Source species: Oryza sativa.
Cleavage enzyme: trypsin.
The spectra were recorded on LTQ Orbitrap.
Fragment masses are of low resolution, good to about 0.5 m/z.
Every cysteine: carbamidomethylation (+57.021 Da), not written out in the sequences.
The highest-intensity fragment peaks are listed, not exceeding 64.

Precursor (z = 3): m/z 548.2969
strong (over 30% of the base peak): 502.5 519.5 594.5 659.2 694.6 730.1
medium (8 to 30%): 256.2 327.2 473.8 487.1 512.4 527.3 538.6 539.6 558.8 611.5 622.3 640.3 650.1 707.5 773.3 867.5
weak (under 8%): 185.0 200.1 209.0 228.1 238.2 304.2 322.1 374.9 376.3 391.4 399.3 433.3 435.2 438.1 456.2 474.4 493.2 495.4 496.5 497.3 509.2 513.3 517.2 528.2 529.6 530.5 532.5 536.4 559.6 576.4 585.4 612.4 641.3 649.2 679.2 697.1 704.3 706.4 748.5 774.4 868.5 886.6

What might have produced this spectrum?
1) SPAAEALGPTHVLHSR (99%)

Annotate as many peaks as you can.
730.1	y14(2+)
502.5	y9(2+)
659.2	y12(2+)
694.6	y13(2+)
594.5	y11(2+)
519.5	y15(3+)
512.4	y4
473.8	y8(2+)
640.3	b7
558.8	y10(2+)
327.2	b4
611.5	y5
256.2	b3
487.1	y14(3+)
527.3	b6
622.3	b7-H2O
456.2	b5
513.3	y4 M+1
399.3	y3
228.1	a3
185.0	b2
641.3	b7 M+1
612.4	y5 M+1
528.2	b6 M+1
748.5	y6